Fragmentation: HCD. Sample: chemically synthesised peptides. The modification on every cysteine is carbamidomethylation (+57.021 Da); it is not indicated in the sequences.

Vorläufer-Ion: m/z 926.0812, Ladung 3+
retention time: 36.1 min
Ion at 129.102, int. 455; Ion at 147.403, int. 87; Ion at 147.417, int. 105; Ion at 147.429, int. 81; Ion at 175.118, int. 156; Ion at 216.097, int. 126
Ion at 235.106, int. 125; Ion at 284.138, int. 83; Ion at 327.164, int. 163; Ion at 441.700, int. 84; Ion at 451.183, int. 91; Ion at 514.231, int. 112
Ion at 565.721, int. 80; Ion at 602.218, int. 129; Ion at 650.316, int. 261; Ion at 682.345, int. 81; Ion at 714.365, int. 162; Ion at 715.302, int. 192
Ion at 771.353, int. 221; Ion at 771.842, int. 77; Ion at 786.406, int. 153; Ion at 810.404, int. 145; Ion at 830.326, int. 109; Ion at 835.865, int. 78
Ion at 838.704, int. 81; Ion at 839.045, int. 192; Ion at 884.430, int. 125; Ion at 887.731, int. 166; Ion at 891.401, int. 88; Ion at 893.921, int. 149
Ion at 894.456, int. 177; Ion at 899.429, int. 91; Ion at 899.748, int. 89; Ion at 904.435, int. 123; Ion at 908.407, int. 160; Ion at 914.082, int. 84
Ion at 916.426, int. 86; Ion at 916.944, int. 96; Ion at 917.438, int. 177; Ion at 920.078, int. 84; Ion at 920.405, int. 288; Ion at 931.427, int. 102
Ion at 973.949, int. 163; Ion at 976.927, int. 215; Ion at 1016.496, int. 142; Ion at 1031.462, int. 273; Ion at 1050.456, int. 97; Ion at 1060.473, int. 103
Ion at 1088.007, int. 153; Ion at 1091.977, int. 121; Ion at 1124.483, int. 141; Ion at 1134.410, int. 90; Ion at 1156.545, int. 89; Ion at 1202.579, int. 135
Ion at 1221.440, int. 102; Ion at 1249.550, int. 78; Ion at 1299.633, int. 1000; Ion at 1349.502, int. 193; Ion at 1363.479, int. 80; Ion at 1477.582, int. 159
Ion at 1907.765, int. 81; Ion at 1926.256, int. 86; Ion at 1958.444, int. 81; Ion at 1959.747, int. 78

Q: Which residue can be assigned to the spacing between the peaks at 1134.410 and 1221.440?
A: The residue matching the gap of 87.030 is serine (S), residue mass 87.032.

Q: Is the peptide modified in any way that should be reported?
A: No, there is none to report.

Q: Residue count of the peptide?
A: Residue count: 24.

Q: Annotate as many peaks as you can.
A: 175.118 y1, 786.406 y7, 1016.496 y9, 1202.579 y10, 1299.633 y11, 650.316 y11^2+, 714.365 y12^2+, 973.949 y17^2+, 1031.462 y18^2+, 1088.007 y19^2+, 1156.545 y20^2+, 887.731 y23^3+, 602.218 b5, 715.302 b6, 830.326 b7, 1134.410 b10, 1221.440 b11, 1349.502 b12, 1477.582 b13, 235.106 a2, 920.078 prec-H2O^3+, 920.405 prec-NH3^3+, 216.097 int SQ, 284.138 int PW, 514.231 int PWTE

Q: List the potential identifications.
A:
  DFSDHLDSGCSQKPWTEQSLGPER, probability 0.99